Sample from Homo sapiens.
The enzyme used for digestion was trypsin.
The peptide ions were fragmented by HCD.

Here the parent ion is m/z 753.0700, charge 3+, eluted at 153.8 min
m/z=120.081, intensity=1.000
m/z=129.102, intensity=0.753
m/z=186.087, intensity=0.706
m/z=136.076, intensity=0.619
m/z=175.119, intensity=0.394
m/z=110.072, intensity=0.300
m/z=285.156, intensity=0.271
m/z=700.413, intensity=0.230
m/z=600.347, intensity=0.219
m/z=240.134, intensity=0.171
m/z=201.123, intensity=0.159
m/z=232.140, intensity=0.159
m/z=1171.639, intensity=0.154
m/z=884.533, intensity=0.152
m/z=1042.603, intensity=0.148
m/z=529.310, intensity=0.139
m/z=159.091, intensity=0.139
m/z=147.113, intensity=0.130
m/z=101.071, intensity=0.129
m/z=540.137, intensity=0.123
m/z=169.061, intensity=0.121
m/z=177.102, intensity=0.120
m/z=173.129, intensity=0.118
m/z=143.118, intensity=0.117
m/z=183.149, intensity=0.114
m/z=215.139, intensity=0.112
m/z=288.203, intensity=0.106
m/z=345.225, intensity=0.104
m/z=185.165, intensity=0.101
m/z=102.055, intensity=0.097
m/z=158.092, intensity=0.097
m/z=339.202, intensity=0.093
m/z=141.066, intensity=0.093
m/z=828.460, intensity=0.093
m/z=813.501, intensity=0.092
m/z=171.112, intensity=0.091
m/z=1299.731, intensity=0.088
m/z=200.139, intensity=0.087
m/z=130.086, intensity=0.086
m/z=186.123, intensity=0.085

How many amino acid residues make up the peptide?
Residues: 21.

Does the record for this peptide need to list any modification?
Yes, list carbamidomethylation on C7.

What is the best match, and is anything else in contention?
ANVVAEC[Carbamidomethyl]TLKESAAINQILGR, probability 0.99

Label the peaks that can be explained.
imm(Q) at 101.07, imm(E) at 102.06, a2 at 158.09, b2-NH3 at 169.06, y1 at 175.12, b2 at 186.09, y2 at 232.14, b3 at 285.16, y3 at 345.23, y6 at 700.41, y7 at 813.50, y15-H2O++ at 828.46, y8 at 884.53, y10 at 1042.60, y11 at 1171.64, y12 at 1299.73

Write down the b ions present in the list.
b2 and b3.